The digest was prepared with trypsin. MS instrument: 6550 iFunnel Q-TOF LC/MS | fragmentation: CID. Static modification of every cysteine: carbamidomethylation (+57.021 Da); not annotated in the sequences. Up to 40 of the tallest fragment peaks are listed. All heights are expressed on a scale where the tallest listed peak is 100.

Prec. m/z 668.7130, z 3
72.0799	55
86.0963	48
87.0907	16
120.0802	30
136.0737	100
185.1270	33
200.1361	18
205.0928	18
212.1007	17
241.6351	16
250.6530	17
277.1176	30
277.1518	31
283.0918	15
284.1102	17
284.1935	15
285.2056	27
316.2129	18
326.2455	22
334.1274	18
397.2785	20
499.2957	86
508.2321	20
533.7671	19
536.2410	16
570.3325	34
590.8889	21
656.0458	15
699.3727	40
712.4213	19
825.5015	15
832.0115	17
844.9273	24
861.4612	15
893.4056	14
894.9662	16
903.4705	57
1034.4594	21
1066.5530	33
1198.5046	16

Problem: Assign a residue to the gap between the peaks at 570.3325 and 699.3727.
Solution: Gap: 129.0402 | Match: glutamate (E) | Residue mass: 129.0426

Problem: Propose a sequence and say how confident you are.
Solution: LAVLLISDIYGFEAPNLR
Chance of being right: 0.99

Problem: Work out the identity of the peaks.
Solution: 72.0799 immonium V, 86.0963 immonium L/I, 120.0802 immonium F, 136.0737 immonium Y, 185.1270 b2, 212.1007 internal-PN, 241.6351 y4-NH3++, 277.1176 internal-FE, 277.1518 internal-IY, 284.1935 b3, 397.2785 b4, 499.2957 y4, 533.7671 y9++, 570.3325 y5, 699.3727 y6, 825.5015 b8, 903.4705 y8

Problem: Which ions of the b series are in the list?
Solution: b2, b3, b4 and b8.

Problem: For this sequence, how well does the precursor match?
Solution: The calculated m/z is 668.7103, so the error is +4.0 ppm.